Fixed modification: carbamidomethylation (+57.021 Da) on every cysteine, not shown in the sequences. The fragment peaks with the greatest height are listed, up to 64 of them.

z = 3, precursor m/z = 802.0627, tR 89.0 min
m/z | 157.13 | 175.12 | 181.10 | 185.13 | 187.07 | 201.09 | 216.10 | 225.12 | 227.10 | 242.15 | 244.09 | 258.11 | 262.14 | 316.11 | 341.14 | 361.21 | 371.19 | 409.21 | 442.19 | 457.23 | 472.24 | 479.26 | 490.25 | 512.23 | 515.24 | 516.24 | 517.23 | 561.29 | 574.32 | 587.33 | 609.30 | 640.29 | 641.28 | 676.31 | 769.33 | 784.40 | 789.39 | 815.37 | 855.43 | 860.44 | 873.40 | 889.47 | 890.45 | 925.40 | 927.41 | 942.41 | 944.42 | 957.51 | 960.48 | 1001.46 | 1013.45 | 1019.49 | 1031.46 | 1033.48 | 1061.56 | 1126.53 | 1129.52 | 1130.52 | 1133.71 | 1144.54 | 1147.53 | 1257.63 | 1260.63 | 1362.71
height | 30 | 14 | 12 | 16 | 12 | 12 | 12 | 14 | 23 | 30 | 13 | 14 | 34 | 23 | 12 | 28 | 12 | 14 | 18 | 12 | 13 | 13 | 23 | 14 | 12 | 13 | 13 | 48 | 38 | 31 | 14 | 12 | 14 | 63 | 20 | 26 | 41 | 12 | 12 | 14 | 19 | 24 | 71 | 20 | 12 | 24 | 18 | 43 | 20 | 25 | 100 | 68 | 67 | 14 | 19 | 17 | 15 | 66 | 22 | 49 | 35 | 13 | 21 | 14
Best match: AIQDSKDDASIIQETIDAEVDK
Match confidence: 0.99
Could also be: none
Molecular formula: C100H166N26O42; Monoisotopic mass: 2403.1653 Da; Backbone bonds with an ion: 16 of 21; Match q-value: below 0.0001; Source protein: MICOS complex subunit MIC60 (g.36590, A0A1B6F2J6); Protein positions: 386-407; Observed mass: 2403.166 Da; Order not shown by the fragments: A1-I2, Q3-S5, K6-D8
Ions assigned: 1013.45: b10-H2O+ | 890.45: y8+ | 1019.49: y9+ | 1031.46: b10+ | 1130.52: y10-NH3+ | 676.31: y6+ | 1144.54: b11+ | 561.29: y5+ | 789.39: y7+ | 1147.53: y10+ | 262.14: y2+ | 242.15: IQ internal | 361.21: y3+ | 1001.46: y9-H2O+ | 316.11: DAE internal | 490.25: y4+ | 1260.63: y11+ | 873.40: b8+ | 944.42: b9+ | 1126.53: b11-H2O+ | 185.13: b2+ | 1129.52: b21++ | 258.11: QE internal | 472.24: y4-H2O+ | 1257.63: b12+ | 244.09: QD internal | 516.24: b10++ | 201.09: AE internal | 515.24: b5+ | 371.19: IQE internal | 216.10: QD-CO internal | 927.41: b9-NH3+ | 187.07: DA internal

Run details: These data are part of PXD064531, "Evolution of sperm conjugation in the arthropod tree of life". Digestion enzyme: trypsin. The peptides were measured on Orbitrap Fusion Lumos.